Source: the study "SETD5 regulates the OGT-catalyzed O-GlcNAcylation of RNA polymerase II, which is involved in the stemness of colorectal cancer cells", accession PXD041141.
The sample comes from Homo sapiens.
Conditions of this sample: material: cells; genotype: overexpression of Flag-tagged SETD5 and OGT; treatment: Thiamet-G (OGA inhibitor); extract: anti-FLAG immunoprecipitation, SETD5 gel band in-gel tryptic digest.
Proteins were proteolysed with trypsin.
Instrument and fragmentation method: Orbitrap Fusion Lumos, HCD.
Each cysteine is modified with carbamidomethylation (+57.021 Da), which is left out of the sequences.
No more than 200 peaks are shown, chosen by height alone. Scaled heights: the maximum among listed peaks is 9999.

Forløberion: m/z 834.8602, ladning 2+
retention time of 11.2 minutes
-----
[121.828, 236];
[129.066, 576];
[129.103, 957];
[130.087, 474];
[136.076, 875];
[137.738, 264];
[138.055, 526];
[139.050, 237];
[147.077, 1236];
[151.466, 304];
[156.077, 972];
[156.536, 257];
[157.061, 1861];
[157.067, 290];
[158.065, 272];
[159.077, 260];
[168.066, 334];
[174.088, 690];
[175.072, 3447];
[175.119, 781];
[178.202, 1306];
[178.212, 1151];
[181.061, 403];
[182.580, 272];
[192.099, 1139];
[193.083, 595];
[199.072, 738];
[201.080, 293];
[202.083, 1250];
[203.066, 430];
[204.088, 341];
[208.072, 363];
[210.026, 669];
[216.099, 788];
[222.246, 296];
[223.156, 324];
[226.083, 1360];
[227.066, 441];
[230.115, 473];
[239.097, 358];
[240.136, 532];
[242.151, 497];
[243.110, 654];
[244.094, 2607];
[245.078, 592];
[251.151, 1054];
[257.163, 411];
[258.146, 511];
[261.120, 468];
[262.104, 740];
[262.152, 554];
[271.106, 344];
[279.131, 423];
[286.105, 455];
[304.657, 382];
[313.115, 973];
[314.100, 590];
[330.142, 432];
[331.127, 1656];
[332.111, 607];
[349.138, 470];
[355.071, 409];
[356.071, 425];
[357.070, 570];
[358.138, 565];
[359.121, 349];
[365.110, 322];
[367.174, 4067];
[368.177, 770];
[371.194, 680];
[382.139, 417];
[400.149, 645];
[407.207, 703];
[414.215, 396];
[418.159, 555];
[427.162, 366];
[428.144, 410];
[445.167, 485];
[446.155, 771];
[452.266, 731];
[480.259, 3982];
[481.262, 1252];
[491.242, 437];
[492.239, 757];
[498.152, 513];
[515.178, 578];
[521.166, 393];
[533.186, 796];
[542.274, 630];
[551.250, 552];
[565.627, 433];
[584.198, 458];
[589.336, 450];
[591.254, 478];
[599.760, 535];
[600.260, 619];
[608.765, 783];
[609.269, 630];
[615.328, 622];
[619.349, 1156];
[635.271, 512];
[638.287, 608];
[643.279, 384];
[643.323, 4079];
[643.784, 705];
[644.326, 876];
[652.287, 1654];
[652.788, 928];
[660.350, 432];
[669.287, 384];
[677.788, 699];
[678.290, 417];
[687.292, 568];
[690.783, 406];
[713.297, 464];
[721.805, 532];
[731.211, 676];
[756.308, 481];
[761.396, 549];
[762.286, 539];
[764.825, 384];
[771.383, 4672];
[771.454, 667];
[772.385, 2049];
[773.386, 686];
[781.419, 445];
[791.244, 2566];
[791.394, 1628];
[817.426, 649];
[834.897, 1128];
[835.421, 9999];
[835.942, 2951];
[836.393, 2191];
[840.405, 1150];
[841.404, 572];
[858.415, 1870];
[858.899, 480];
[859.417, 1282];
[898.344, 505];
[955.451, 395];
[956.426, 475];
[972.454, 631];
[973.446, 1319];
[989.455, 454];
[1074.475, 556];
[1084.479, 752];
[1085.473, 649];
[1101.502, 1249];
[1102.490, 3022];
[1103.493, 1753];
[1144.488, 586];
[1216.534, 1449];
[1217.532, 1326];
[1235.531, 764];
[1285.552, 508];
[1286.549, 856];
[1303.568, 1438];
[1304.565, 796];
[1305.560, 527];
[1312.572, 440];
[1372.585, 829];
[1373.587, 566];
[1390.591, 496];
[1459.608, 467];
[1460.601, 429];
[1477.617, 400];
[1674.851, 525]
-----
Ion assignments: 193.083 y2 | 898.344 y9 | 230.115 b2 | 367.174 b3 | 480.259 b4 | 643.323 b5 | 771.383 b6 | 858.415 b7 | 972.454 b8 | 1101.502 b9 | 551.250 b9^2 | 175.072 y2-18 | 262.104 y3-18 | 349.138 y4-18 | 840.405 b7-18 | 1084.479 b9-17 | 599.760 b10-17^2 | 1285.552 b11-17 | 643.279 b11-17^2 | 1372.585 b12-17 | 1459.608 b13-17 | 452.266 a4 | 615.328 a5 | 313.115 int SNE-18 | 330.142 int QSN | 331.127 int SNE | 358.138 int NEN | 414.215 int HLY | 418.159 int ENSS | 445.167 int SNEN | 542.274 int QHLY | 136.076 imm Y | 368.177 b3 13C | 481.262 b4 13C | 600.260 b10-17^2 13C | 644.326 b5 13C | 772.385 b6 13C | 773.386 b6 13C2 | 841.404 b7-18 13C | 859.417 b7 13C | 1373.587 b12-17 13C | 1460.601 b13-17 13C
Candidates:
* TQHLYQSNENSSSSS: almost certain, 99%
Mods: none
Calculated monoisotopic mass: 1667.7023 Da
Error: +2.1 ppm
Matched intensity: 33%
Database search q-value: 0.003
Taxon: Homo sapiens
Observed mass: 1667.706 Da